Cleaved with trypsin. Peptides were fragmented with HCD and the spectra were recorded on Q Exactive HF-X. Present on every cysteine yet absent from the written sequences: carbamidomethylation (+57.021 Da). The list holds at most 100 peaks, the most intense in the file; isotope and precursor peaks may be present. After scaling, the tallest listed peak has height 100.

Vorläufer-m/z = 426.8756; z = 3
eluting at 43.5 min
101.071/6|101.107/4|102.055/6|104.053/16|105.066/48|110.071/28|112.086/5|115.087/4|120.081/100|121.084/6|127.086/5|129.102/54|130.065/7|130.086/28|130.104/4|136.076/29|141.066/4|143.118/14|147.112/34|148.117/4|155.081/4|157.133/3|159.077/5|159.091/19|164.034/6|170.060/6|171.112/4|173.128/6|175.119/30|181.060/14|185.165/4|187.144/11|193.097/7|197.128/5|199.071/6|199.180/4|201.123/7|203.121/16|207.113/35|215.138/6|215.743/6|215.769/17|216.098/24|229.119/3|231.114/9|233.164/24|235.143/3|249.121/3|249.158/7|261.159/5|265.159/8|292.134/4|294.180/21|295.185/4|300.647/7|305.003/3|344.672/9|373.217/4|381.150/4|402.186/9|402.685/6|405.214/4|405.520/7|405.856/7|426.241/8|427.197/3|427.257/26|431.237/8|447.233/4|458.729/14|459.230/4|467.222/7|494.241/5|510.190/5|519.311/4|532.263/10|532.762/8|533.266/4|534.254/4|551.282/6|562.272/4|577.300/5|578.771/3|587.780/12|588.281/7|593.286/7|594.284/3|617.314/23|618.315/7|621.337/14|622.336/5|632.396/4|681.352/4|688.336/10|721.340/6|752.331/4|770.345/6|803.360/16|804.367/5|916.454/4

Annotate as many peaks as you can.
imm(Q) at 101.07; imm(K) at 101.11; imm(E) at 102.06; imm(H) at 110.07; imm(F) at 120.08; imm(F) iso1 at 121.08; y(1)-H2O at 129.10; y(1)-NH3 at 130.09; y(1)-H2O iso1 at 130.10; y(1) at 147.11; y(1) iso1 at 148.12; b(2)-NH3 at 199.07; b(2) at 216.10; y(2) at 294.18; y(2) iso1 at 295.19; y(5)^2 at 344.67; DHQ internal at 381.15; y(6)^2 at 402.19; y(6)^2 iso1 at 402.69; y(3)-H2O at 405.21; y(7)^2 at 458.73; y(7)^2 iso1 at 459.23; DHQE internal at 510.19; y(8)^2 at 532.26; y(8)^2 iso1 at 532.76; y(8)^2 iso2 at 533.27; y(4)-NH3 at 534.25; y(4) at 551.28; y(9)-NH3^2 at 587.78; y(9)-NH3^2 iso1 at 588.28; y(5) at 688.34; y(6) at 803.36; y(6) iso1 at 804.37; y(7) at 916.45

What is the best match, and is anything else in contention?
SQFLDHQEFK
Reliability: confident, 99%
Runners-up: none found

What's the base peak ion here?
The ion at m/z 120.081 is imm(F), corresponding to the immonium ion of phenylalanine.

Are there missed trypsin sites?
Missed cleavages: none.

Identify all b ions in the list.
b2.